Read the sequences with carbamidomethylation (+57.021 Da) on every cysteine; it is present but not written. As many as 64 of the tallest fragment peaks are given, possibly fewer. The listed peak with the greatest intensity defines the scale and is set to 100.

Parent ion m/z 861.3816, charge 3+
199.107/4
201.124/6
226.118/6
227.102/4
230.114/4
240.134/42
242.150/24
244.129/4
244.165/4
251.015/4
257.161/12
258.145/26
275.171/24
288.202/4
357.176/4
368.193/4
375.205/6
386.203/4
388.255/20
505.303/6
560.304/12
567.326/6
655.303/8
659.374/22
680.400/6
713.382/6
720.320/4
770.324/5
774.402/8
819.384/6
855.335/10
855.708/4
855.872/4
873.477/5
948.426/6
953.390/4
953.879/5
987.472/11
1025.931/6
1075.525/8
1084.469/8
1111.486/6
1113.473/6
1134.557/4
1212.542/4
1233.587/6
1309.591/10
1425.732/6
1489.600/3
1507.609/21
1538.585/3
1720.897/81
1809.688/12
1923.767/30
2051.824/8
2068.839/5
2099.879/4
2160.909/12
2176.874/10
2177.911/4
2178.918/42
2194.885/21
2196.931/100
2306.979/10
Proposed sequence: GSLQPGTSHVNEFDSDVDVGDLQK, carrying a calcium ion in place of two protons (+37.947 Da) at an undetermined site (weak)
Observed mass: 2581.123 Da
Fragment ions:
mz,ion
201.124,int(SL)
226.118,int(QP)
240.134,b3-18
242.150,int(LQ)
257.161,y2-18
258.145,b3
275.171,y2
357.176,int(DLQ)
368.193,b4-18
386.203,b4
388.255,y3
560.304,y5
659.374,y6
774.402,y7
855.335,b16^2
855.708,parent-17^3
953.390,b18-18^2
953.879,b18-17^2
1075.525,y10
1489.600,b14-18
1507.609,b14
1923.767,b18
2099.879,y19
2176.874,b21-18
2178.918,y20-18
2194.885,b21
2196.931,y20
2306.979,y21-18

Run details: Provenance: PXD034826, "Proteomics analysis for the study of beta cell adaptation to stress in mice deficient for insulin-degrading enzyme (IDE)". Organism of origin: Mus musculus. The digestion used trypsin. The mass spectrometer used for acquisition was timsTOF. Fragments with a clear isotope pattern were recalculated as singly charged ions.